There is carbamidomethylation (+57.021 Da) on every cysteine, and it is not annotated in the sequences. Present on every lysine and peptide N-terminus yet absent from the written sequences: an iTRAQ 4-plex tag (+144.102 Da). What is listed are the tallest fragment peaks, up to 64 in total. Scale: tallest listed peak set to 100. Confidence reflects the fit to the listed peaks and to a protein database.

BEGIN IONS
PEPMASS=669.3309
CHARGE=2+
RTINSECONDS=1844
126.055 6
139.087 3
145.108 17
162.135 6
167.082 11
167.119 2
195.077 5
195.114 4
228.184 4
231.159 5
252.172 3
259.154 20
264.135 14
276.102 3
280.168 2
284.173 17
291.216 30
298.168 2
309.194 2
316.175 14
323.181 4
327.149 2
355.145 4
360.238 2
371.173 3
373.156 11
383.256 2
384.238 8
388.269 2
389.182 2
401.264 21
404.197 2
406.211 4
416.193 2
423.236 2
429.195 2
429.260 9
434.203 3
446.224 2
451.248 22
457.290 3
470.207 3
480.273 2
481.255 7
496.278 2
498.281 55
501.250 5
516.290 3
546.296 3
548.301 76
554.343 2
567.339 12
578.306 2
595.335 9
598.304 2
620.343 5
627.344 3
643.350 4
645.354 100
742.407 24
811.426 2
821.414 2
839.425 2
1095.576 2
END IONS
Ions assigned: 145.108 intact tag | 167.119 int(PP-CO) | 195.114 int(PP) | 231.159 a1 | 259.154 b1 | 291.216 y1 | 298.168 b2-H2O | 316.175 b2 | 323.181 y4²⁺ | 355.145 int(PPC) | 401.264 a3 | 429.260 b3 | 451.248 y2 | 498.281 b4-H3PO4 | 548.301 y3 | 595.335 b5-H3PO4 | 620.343 prec-H3PO4²⁺ | 627.344 y4-H2O | 645.354 y4 | 742.407 y5 | 811.426 y6-H3PO4
Peptide call: NGLS(ph)PPPCK [0.99]
Intensity explained: 70% | Bonds covered: 8 of 8 | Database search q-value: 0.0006 | Protein: Epithelial splicing regulatory protein 1 (ESRP1, Q6NXG1) | Residues: 540-548 | Neutral mass: 1336.647 Da | Residues the ladder does not order: none

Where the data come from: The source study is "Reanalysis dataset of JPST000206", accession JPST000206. The analysed material came from Homo sapiens. Sample details: strain: HCT116; material: cells; extract: IMAC phosphopeptide enrichment; itraq mix: metastatic clone (116, 117) and non-metastatic parent clone (114, 115). The digestion used trypsin. The spectra were recorded on LTQ Orbitrap Velos.